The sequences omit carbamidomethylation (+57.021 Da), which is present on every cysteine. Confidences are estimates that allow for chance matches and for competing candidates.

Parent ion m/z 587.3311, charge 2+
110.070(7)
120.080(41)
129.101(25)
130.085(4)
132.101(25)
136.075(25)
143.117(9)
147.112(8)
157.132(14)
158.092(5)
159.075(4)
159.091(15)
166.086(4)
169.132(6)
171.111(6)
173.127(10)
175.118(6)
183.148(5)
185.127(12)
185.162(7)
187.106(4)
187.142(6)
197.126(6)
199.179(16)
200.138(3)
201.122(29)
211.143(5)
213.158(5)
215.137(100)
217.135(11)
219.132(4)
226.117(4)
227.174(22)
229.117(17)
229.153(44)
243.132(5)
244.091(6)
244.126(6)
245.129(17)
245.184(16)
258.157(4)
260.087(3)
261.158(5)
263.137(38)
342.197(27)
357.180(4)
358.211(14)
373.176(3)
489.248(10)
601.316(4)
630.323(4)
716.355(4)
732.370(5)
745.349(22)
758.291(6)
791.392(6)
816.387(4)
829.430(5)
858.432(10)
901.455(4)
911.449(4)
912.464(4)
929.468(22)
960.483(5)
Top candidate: KEMLQDIAIL
Reliability: moderate
Precursor neutral mass: 1172.648 Da
Interpreted peaks:
132.101 → y1
245.184 → y2
630.323 → b5
745.349 → b6
373.176 → b6^2
858.432 → b7
929.468 → b8
227.174 → y2-H2O

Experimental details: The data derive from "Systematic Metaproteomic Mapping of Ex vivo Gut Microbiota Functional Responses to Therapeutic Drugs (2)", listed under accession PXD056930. Recorded for this sample: organism: human gut metagenome; material: feces (ex vivo cultured gut microbiota). Digestion protease: trypsin. Note that the data were acquired on Orbitrap Exploris 480 with HCD fragmentation.